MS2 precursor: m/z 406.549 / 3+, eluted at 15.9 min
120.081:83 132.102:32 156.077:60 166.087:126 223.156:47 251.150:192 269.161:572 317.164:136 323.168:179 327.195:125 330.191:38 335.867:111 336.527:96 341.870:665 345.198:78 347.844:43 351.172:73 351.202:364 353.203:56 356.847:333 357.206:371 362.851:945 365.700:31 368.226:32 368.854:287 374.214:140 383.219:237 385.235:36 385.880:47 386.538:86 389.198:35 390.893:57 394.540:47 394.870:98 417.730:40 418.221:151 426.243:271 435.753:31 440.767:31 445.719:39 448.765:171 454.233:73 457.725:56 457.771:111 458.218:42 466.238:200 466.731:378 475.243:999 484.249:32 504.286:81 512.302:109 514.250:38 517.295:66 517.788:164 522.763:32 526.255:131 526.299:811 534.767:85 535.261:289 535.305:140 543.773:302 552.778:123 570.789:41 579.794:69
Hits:
1) RRFMRSDHL (99%)
Chemical formula: C51H84N20O13S
Matched intensity: 30%
Backbone bonds with an ion: 4 of 8
Neutral mass: 1216.625 Da
Stretches of unproven order: R1-R5
Fragment matches: 475.243 -> b7^2, 269.161 -> y2, 466.731 -> b7-NH3^2, 543.773 -> b8^2, 535.261 -> b8-NH3^2, 466.238 -> b7-H2O^2, 251.150 -> y2-H2O, 374.214 -> b5^2, 534.767 -> b8-H2O^2, 120.081 -> immonium F, 417.730 -> b6^2, 132.102 -> y1, 365.700 -> b5-NH3^2

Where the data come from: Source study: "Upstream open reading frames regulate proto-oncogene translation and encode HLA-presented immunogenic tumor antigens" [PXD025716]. The specimen is from Homo sapiens. Sample conditions: material: CD34-enriched hematopoietic progenitor cells from mobilized blood; clinical group: benign (no hematological malignancy); extract: HLA class I peptides (W6/32 immunoaffinity); method: nano-LC-MS/MS, Orbitrap Fusion Lumos, CID, positive. Digestion protocol: none (no protease). The data were collected using CID fragmentation.